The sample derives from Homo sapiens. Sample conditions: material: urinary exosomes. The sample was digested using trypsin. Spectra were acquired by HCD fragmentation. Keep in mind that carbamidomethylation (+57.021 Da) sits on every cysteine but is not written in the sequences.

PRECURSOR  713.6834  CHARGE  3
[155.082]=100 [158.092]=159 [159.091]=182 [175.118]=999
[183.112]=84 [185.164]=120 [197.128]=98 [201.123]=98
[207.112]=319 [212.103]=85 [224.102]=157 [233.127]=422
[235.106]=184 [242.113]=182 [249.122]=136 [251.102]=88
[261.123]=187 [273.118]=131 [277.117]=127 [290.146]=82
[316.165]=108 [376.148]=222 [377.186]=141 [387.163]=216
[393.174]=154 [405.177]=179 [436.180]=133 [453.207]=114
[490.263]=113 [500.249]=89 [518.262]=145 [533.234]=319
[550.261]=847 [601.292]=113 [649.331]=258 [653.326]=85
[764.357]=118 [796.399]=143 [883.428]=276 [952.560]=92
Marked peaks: y1 (175.118); y2 (290.146); y3 (453.207); y4 (550.261); y5 (649.331); y6 (796.399); y7 (883.428); b2 (261.123); b4 (405.177); y1-NH3 (158.092); y2-NH3 (273.118); y3-NH3 (436.180); y4-NH3 (533.234); y5-H2O^2+ (316.165); b4-H2O (387.163); b7-H2O (764.357); a2 (233.127); internal PG (155.082); internal VP (197.128); internal SF-CO (207.112); internal PGS-H2O (224.102); internal SF (235.106); internal PGS (242.113); internal TF (249.122); internal SY (251.102); internal FE (277.117); internal PYD (376.148); internal PGSYL (518.262)
Assignment: YPGSYLTFEVVSFVPYDR
Confidence: 0.95
Elemental formula: C103H143N21O29 | Mass error: -3.6 ppm | Explained intensity: 83% | From protein: Xaa-Pro aminopeptidase 2 (XPNPEP2, O43895) | Residues: 581-598 | Measured neutral mass: 2138.028 Da